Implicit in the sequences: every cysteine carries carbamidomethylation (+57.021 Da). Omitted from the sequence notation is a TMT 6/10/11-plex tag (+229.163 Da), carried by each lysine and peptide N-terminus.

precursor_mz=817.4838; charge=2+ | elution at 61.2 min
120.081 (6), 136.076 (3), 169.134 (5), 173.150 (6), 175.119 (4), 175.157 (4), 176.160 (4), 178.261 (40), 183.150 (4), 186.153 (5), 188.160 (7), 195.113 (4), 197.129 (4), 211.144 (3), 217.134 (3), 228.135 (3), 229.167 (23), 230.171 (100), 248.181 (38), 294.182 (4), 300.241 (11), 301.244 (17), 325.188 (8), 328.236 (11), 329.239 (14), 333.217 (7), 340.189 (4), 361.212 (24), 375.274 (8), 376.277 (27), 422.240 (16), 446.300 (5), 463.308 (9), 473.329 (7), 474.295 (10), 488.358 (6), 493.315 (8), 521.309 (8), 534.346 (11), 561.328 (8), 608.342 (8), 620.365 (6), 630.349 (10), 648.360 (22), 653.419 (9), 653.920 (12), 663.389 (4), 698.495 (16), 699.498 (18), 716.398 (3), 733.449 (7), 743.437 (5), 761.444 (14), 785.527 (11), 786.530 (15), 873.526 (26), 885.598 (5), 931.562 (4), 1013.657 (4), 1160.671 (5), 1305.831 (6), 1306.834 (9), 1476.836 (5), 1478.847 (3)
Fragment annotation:
  376.277 y1+
  463.308 y2+
  534.346 y3+
  663.389 y4+
  873.526 y6+
  1160.671 y9+
  361.212 b1+
  474.295 b2+
  561.328 b3+
  648.360 b4+
  761.444 b5+
  630.349 b4-H2O+
  743.437 b5-H2O+
  333.217 a1+
  446.300 a2+
  620.365 a4+
  733.449 a5+
  340.189 internal PIE
  230.171 cleaved tag
Leading candidate: MISSLPIEASK
Chance of being right: 99%
Alternatives: -
Mods: only the fixed ones
Share of listed intensity explained: 42%
Bond coverage: 9 of 10
Measured neutral mass: 1632.953 Da
Probable co-eluting peptide: VPPVQVSPLIK, 2+, precursor 818.03. Ions: y4+ 699.498, y5+ 786.530, y6+ 885.598, y7+ 1013.657, y10+ 1306.834

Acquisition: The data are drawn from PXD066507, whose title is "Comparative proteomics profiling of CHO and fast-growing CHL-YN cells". Organism: Cricetulus griseus. Conditions of this sample: tmt channels: CHO-K1-IgG cells, CHL-YN-IgG cells, lung tissue (triplicates); fraction: 24. The digest was prepared with trypsin. Precursors were fragmented using HCD; instrument: Orbitrap Fusion Lumos.